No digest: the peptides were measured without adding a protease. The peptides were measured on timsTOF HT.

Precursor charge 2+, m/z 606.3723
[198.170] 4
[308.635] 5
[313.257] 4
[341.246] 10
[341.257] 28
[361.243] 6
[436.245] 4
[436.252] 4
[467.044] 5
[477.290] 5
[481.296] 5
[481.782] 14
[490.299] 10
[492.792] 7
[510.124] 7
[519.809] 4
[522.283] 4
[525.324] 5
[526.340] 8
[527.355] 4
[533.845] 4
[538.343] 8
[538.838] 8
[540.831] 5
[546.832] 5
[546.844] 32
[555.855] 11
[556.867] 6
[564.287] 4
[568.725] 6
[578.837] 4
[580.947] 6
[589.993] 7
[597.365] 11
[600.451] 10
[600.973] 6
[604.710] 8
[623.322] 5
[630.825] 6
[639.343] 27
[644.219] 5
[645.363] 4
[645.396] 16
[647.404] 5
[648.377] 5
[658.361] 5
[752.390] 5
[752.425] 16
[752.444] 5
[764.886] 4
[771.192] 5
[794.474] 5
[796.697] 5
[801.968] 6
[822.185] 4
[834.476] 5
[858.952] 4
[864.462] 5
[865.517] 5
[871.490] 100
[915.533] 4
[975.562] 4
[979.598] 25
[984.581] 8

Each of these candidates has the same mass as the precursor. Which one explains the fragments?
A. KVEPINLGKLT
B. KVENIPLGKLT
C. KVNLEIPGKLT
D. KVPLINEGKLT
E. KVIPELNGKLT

Option E. How many b and y ions does each candidate match? 8 for A, 7 for B, 7 for C, 7 for D and 11 for E.

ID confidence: secure, 99%
Fragment matches: 361.243 (y3+), 645.396 (y6+), 871.490 (y8+), 436.245 (y8++), 984.581 (y9+), 492.792 (y9++), 341.257 (b3+), 794.474 (b7+), 979.598 (b9+), 490.299 (b9++), 546.844 (b10++), 834.476 (b8-NH3+), 481.296 (b9-H2O++), 481.782 (b9-NH3++), 313.257 (a3+), 597.365 (prec-H2O++), 639.343 (int(PELNGK))